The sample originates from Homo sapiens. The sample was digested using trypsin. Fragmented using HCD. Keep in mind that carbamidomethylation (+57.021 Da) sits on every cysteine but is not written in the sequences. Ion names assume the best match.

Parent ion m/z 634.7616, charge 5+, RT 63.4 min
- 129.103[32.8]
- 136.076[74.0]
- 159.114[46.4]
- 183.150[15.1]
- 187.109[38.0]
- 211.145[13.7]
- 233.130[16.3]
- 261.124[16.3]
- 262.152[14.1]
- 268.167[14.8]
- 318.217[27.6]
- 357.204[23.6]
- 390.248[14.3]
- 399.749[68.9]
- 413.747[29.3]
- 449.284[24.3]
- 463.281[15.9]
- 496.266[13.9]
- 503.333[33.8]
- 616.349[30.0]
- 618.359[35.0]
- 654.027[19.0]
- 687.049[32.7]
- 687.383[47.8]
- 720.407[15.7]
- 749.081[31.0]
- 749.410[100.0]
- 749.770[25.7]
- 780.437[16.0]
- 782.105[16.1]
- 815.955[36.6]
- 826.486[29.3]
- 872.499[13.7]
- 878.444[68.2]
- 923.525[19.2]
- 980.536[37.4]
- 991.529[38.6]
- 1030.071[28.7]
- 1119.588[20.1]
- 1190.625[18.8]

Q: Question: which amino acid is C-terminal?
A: It is arginine (R).

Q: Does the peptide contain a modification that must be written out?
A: No, none.

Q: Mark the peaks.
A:
immonium Y 136.076
int(VS-CO) 159.114
int(PL-CO) 183.150
int(VS) 187.109
int(PL) 211.145
a2 233.130
b2 261.124
y2 262.152
b6++ 357.204
y3 390.248
b7++ 413.747
b8++ 463.281
y8++ 496.266
y4 503.333
b5 616.349
y5 618.359
y17+++ 654.027
y18+++ 687.049
y18+++ iso1 687.383
y20+++ 749.081
y13++ 780.437
y21+++ 782.105
y14++ 815.955
b7 826.486
y15++ 872.499
y7 878.444
y17++ 980.536
y8 991.529
y18++ 1030.071
y9 1119.588
y10 1190.625

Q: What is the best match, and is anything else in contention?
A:
1. YPVKQPLVSVVDTIAKQLAQIEMDLKSR: very strong

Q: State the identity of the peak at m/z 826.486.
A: The m/z 826.486 peak is b7, meaning the first 7 residues (YPVKQPL), charge 1+.

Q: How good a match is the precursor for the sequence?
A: Calculated m/z 634.7589 implies an error of +4.3 ppm.